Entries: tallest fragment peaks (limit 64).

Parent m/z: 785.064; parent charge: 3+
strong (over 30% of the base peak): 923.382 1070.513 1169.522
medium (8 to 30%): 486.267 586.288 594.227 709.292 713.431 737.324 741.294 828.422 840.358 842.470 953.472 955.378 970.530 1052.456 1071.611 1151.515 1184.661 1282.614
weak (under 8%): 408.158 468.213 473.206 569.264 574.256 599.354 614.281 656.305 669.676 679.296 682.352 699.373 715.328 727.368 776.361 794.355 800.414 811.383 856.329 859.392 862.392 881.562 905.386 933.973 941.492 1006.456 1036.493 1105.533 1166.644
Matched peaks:
473.206  internal TQEN
574.256  b5
594.227  internal PM(+15.99)YGE
713.431  y6
737.324  b6
741.294  internal PM(+15.99)YGEF
842.470  y7
859.392  b8-CH4SO
905.386  b8-H2O
923.382  b8
970.530  y8
1006.456  b9-CH4SO
1052.456  b9-H2O
1105.533  b10-CH4SO
1151.515  b10-H2O
1166.644  y10-H2O
1169.522  b10
1184.661  y10
1282.614  b11
Best hit: TLDPM(+15.99)YGEFVLTQENIEIPK (likely, 80%); else TLDP(+15.99)MYGEFVLTQENIEIPK (long shot, 10%)
Localization is not certain.
Neutral mass: 2352.170 Da

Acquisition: The material is from Arabidopsis thaliana. The sample: strain: Col-0; time: 2.5 weeks growth; medium: soil, 16 hour photoperiod. Cleaved with trypsin. The mass spectrometer was Q Exactive.